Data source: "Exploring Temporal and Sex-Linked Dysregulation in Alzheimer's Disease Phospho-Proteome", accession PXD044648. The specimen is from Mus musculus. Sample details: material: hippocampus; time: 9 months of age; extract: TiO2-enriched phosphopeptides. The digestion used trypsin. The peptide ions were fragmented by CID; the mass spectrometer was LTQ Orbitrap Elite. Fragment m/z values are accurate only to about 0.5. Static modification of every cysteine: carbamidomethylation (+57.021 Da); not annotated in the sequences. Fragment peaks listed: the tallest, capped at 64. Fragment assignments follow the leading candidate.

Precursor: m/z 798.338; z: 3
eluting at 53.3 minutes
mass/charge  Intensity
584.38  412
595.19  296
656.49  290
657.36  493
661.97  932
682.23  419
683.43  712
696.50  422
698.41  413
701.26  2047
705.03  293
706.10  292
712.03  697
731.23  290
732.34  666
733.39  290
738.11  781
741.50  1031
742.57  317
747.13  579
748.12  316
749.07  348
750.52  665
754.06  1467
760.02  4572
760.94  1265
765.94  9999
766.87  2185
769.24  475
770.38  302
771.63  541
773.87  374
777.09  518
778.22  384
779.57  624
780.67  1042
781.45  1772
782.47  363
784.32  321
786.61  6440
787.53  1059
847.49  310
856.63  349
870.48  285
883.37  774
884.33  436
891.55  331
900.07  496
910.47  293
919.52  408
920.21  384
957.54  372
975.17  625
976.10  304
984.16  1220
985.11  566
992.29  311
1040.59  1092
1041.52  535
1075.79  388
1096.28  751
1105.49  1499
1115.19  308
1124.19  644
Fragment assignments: 595.19 y4 | 682.23 y5 | 883.37 y7 | 1040.59 y17 2+ | 661.97 b11 2+ | 741.50 y13-H3PO4 2+ | 781.45 y13-H2O 2+ | 584.38 b10-H3PO4 2+ | 750.52 b14-H3PO4 2+ | 984.16 y16 2+ or y8 | 765.94 prec-H3PO4 3+ | 884.33 y7 isotope
ID: IAELEEERS(ph)QGSTSNSDWM(ox)K
ID confidence: fair, 80%
Could also be: IAELEEERSQGS(ph)TSNSDWM(ox)K [speculative, 15%]
Protein: Microtubule-associated protein 1B (Map1b, P14873)
Protein positions: 328-347
Protein's organism: Mus musculus
Measured neutral mass: 2391.992 Da